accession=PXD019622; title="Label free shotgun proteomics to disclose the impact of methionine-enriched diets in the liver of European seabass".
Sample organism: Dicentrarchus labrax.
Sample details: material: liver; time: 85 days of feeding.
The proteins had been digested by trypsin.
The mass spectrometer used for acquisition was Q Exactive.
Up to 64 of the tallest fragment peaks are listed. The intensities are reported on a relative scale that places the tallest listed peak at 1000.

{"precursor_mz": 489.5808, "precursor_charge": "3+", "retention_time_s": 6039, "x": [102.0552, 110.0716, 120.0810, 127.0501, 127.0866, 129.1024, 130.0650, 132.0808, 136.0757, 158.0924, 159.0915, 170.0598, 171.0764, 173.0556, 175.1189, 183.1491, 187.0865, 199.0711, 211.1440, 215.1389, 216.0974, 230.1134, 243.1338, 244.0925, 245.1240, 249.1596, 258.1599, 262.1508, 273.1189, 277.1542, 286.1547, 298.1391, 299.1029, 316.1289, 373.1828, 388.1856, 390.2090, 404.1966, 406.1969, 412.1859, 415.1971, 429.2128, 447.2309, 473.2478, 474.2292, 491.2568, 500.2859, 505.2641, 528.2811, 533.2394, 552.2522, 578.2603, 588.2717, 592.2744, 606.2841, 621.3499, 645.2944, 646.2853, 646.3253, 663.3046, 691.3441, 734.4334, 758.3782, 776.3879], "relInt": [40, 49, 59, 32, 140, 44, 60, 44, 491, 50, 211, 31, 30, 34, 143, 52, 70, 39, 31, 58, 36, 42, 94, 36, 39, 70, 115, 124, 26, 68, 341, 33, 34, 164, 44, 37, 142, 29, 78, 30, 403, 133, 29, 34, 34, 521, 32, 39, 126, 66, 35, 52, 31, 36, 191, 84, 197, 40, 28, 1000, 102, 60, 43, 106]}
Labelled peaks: 175.1189: y_1+ | 262.1508: y_2+ | 390.2090: y_3+ | 491.2568: y_4+ | 606.2841: y_5+ | 663.3046: y_6+ | 776.3879: y_7+ | 286.1547: b_2+ | 415.1971: b_3+ | 528.2811: b_4+ | 691.3441: b_5+ | 158.0924: y_1-NH3+ | 245.1240: y_2-NH3+ | 373.1828: y_3-NH3+ | 473.2478: y_4-H2O+ | 474.2292: y_4-NH3+ | 588.2717: y_5-H2O+ | 645.2944: y_6-H2O+ | 758.3782: y_7-H2O+ | 258.1599: a_2+ | 500.2859: a_4+ | 173.0556: internal GD | 215.1389: internal EL-CO | 216.0974: internal QS | 230.1134: internal TQ | 243.1338: internal EL | 249.1596: internal LY-CO | 277.1542: internal LY | 316.1289: internal WE | 388.1856: internal ELY-H2O | 406.1969: internal ELY | 429.2128: internal WEL | 592.2744: internal WELY | 102.0552: imm(E) | 136.0757: imm(Y) | 159.0915: imm(W)
Interpretation: VWELYIGDTQSR - secure, 99%
Mods: none
Molecular formula: C66H99N17O21
Theoretical neutral mass: 1465.7201 Da
Precursor mass error: +0.3 ppm
Intensity explained: 81%
Bonds covered: 10 of 11
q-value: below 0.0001
Protein match: Glycine N-methyltransferase (gnmt, A0A8P4JUS2)
Organism: Dicentrarchus labrax
Neutral mass: 1465.721 Da
Order taken from the database: V1-W2